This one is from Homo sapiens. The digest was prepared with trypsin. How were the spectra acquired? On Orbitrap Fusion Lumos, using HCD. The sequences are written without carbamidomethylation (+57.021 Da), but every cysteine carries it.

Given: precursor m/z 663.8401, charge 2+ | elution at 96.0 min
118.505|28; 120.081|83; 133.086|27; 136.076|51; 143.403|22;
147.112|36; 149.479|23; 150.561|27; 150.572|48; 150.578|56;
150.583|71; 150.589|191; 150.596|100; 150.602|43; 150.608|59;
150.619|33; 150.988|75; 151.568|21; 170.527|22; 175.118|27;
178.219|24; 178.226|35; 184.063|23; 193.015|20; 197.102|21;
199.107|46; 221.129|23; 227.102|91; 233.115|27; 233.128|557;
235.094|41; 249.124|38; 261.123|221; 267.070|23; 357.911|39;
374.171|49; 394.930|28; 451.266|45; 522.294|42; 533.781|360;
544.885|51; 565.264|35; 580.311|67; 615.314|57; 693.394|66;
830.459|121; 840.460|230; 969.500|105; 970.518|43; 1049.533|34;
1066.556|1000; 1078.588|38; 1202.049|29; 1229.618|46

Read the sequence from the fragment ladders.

Precursor (2+) at m/z 663.8401: neutral mass 1325.666 Da.

Reading the y ions from the C-terminus, with water plus a proton (19.018) as the start:
y1 175.118: +156.100 = R
y3 451.266: +276.148 = maybe L/I + Y; order not shown
y4 580.311: +129.045 = E
y5 693.394: +113.083 = L/I
y6 840.460: +147.066 = F
y7 969.500: +129.040 = E
y8 1066.556: +97.056 = P
y9 1229.618: +163.062 = Y
From the last y ion up to MH+: 97.05 = P

What the steps support is PYPEFLE<gap 276.148>R; they leave the rest open. Any L could be I.

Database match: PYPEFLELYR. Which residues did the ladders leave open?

- LY: calculated 276.147, observed 276.148
Total: 1325.666 Da calculated, 1325.666 Da from the precursor.

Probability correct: 99%
Explained peaks: 120.081 imm F | 136.076 imm Y | 175.118 y1 | 199.107 internal PE-CO | 227.102 internal PE | 233.128 a2 | 261.123 b2 | 374.171 internal PEF | 451.266 y3 | 533.781 y8++ | 580.311 y4 | 615.314 y9++ | 693.394 y5 | 840.460 y6 | 969.500 y7 | 1049.533 y8-NH3 | 1066.556 y8 | 1229.618 y9